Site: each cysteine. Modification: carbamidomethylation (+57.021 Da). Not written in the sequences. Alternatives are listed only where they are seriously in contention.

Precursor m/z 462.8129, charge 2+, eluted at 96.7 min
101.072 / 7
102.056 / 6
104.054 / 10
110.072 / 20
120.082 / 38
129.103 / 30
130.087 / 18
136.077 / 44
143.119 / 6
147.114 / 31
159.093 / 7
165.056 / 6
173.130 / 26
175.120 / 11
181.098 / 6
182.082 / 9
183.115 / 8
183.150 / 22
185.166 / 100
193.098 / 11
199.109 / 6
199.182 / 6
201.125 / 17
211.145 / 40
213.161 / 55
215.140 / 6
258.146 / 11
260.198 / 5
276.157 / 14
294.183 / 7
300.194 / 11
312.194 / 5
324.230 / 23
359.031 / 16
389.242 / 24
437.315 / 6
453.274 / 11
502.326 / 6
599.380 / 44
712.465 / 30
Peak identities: 147.114 [y(1)+] | 276.157 [y(2)+] | 389.242 [y(3)+] | 502.326 [y(4)+] | 599.380 [y(5)+] | 300.194 [y(5)++] | 712.465 [y(6)+] | 213.161 [b(2)+] | 129.103 [y(1)-H2O+] | 130.087 [y(1)-NH3+] | 258.146 [y(2)-H2O+] | 185.166 [a(2)+] | 183.150 [internal LP-CO] | 211.145 [internal LP] | 324.230 [internal LPI] | 437.315 [internal LPII] | 453.274 [internal PIIE] | 102.056 [imm(E)]
Assignment: LVLPIIEK
Confidence in the match: 99%
Also possible: none
PTMs: none
Formula: C45H81N9O11
Cleavages seen: 6 of 7

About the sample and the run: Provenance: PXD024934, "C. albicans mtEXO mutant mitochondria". The sample comes from Candida albicans. Experimental condition: material: isolated mitochondria; extract: FASP trypsin digest. Cleavage enzyme: trypsin. How were the spectra acquired? On LTQ Orbitrap Elite, using HCD.